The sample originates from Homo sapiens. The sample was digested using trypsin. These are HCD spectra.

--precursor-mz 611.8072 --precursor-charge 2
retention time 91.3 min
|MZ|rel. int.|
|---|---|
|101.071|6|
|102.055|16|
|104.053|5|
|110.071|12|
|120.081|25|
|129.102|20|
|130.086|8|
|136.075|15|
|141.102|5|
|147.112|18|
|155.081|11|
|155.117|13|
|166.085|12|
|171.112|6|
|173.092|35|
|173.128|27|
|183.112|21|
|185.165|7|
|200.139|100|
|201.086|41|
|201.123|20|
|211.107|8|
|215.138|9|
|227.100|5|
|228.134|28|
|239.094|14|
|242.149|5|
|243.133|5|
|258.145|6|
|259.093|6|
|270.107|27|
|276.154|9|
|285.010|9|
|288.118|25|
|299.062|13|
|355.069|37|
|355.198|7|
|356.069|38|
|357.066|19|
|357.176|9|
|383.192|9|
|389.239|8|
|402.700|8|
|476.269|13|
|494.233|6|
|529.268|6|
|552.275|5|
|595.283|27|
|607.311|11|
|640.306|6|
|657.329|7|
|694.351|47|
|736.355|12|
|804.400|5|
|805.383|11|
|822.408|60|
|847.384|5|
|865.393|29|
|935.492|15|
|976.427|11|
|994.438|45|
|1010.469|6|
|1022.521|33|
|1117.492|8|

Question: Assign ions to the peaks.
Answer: 101.07 imm. Q, 102.06 imm. E, 120.08 imm. F, 166.09 y1, 173.09 a2, 201.09 b2, 270.11 b3-H2O, 288.12 b3, 383.19 b4-H2O, 402.70 y7-H2O++, 494.23 y4, 595.28 y5, 694.35 y6, 804.40 y7-H2O, 805.38 y7-NH3, 822.41 y7, 935.49 y8, 1022.52 y9

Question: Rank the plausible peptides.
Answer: AESLQVTRGDF
Est. probability: 99%